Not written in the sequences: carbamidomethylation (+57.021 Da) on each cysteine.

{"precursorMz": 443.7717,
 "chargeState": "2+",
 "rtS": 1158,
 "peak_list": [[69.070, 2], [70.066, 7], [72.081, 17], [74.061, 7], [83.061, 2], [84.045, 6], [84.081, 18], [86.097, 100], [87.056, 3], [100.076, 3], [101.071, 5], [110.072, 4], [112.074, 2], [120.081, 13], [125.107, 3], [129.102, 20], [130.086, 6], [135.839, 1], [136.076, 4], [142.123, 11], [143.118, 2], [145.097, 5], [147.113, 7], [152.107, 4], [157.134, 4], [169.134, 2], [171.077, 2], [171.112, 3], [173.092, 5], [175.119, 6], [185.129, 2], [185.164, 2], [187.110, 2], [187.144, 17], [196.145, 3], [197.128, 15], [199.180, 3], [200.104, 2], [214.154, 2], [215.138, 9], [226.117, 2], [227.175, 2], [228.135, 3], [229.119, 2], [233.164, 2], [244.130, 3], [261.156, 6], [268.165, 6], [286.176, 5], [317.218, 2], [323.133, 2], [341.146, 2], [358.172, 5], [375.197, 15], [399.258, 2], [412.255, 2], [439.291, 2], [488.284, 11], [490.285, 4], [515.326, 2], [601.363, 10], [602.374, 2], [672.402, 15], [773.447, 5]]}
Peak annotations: 86.097 immonium L/I, 129.102 y1-H2O, 84.081 immonium K-NH3, 187.144 a2, 375.197 y3, 197.128 b2-H2O, 672.402 y6, 488.284 y4, 601.363 y5, 215.138 b2, 147.113 y1, 74.061 immonium T, 268.165 b3-H2O, 130.086 y1-NH3, 261.156 y2, 286.176 b3, 145.097 internal TA-CO, 773.447 y7, 173.092 internal TA, 358.172 y3-NH3, 157.134 internal AL-CO, 228.135 internal IN, 199.180 internal LI-CO, 87.056 immonium N, 244.130 y2-NH3, 185.129 internal AL, 412.255 internal ALIN, 227.175 internal LI, 399.258 b4
Leading candidate: LTALINNK
How sure: 99%
Modified residues: none
Chemical formula: C39H71N11O12
Calculated monoisotopic mass: 885.5284 Da
Share of listed intensity explained: 70%
From protein: Phosphocarrier, HPr family (HMP0721_0942, E6MG09)
Protein positions: 77-84
Species: Pseudoramibacter alactolyticus
Order taken from the database: none

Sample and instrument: Organisms in this study: Anaerostipes caccae and Pseudoramibacter alactolyticus. Recorded for this sample: material: cells; time: mid-exponential phase. Protein cleavage by trypsin. Precursors were fragmented using HCD; instrument: Q Exactive.